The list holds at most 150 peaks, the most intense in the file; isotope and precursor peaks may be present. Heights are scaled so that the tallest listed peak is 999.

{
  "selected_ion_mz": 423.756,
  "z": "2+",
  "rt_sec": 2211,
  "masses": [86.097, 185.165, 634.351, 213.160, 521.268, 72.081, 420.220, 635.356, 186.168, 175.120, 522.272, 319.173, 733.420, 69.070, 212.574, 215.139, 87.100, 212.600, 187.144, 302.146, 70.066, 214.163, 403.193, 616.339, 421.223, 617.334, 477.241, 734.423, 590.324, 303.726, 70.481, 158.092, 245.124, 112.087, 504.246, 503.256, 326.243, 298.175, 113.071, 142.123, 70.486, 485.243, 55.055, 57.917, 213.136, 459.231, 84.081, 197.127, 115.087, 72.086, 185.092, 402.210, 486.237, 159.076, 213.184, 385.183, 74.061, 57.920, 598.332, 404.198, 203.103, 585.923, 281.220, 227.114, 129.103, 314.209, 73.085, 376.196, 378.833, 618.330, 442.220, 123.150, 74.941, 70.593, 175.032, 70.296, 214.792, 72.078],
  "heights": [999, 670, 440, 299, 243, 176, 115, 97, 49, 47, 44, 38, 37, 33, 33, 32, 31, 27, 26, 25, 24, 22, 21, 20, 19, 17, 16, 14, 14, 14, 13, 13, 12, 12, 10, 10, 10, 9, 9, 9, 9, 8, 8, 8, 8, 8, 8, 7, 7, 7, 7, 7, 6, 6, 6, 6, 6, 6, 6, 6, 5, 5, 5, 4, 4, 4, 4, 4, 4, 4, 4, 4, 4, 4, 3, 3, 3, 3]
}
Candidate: IVITTGSR (confident, 99%)
Modifications: none; Elemental formula: C36H67N11O12; Calculated mass: 845.4971 Da; Matched intensity: 90%; Backbone bonds with an ion: 6 of 7; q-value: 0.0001; Order not shown by the fragments: G6-S7
Identified fragments: 72.081 = imm(V), 73.085 = imm(V) M+1, 74.061 = imm(T), 86.097 = imm(L/I), 87.100 = imm(L/I) M+1, 112.087 = imm(R-NH3), 158.092 = y1-NH3, 159.076 = internal TG, 175.120 = y1, 185.092 = internal TT-H2O, 185.165 = a2, 186.168 = a2 M+1, 187.144 = internal IT-CO, 197.127 = internal IT-H2O, 203.103 = internal TT, 213.160 = b2, 214.163 = b2 M+1, 215.139 = internal IT, 245.124 = y2-NH3, 302.146 = y3-NH3, 314.209 = internal VIT, 319.173 = y3, 326.243 = b3, 402.210 = y4-H2O, 403.193 = y4-NH3, 404.198 = y4-NH3 M+1, 420.220 = y4, 421.223 = y4 M+1, 503.256 = y5-H2O, 504.246 = y5-NH3, 521.268 = y5, 522.272 = y5 M+1, 616.339 = y6-H2O, 634.351 = y6, 635.356 = y6 M+1, 733.420 = y7, 734.423 = y7 M+1

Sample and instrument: The sample material stems from Fructobacillus tropaeoli. Digestion enzyme: trypsin. Spectra from Q Exactive HF, fragmentation method HCD.